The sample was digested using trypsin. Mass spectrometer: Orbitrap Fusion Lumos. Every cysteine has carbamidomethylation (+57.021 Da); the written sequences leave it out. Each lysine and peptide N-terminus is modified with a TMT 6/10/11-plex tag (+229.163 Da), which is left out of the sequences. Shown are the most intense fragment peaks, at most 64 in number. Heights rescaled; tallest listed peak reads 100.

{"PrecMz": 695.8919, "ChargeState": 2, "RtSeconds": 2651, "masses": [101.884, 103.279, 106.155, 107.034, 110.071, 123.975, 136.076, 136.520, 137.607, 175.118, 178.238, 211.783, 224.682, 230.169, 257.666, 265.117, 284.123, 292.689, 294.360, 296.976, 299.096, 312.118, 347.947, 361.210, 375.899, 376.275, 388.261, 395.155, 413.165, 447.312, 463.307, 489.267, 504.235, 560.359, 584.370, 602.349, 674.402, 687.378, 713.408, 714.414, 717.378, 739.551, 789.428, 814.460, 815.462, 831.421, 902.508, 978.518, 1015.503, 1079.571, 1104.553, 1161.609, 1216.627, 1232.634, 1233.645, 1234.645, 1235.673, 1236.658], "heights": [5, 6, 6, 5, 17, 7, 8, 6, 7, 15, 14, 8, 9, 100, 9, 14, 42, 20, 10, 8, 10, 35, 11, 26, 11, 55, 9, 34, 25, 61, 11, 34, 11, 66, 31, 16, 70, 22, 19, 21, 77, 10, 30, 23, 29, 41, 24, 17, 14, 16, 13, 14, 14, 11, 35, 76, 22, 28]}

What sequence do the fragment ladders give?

A neutral mass of 1389.769 Da follows from the precursor at m/z 695.8919 with charge 2+.

The y series goes from the C-terminus, and its starting value is water plus a proton (19.018):
y1 376.275: +357.257 = K(+229.16)
y2 463.307: +87.032 = S
y3 560.359: +97.052 = P
y4 674.402: +114.043 = N
y5 789.428: +115.026 = D
y6 902.508: +113.080 = L/I
Between the last y ion and the whole peptide (MH+): 488.27 = a gap (could be C(+57.02) + V, or M + Q, after taking off the terminal +229.16, in either order)

We read the b series from the N-terminus, starting from a proton (1.007):
b1 361.210: +360.203 = M with the terminal +229.16
b2 489.267: +128.057 = Q
b3 602.349: +113.082 = L/I
b4 717.378: +115.029 = D
b5 831.421: +114.043 = N
b7 1015.503: +184.082 = a gap (could be P + S, in either order)
Final b -> MH+ less water: 357.26 = K(+229.16)

The matching peptide is MQLDNPSK; 1389.769 Da is its calculated mass. Telling L from I takes more than these masses.

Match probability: 0.99
Labelled peaks:
* 230.169 = intact tag
* 717.378 = b4
* 674.402 = y4
* 560.359 = y3
* 376.275 = y1
* 831.421 = b5
* 489.267 = b2
* 789.428 = y5
* 361.210 = b1
* 902.508 = y6
* 687.378 = precursor-NH3++
* 602.349 = b3
* 1015.503 = b7
* 463.307 = y2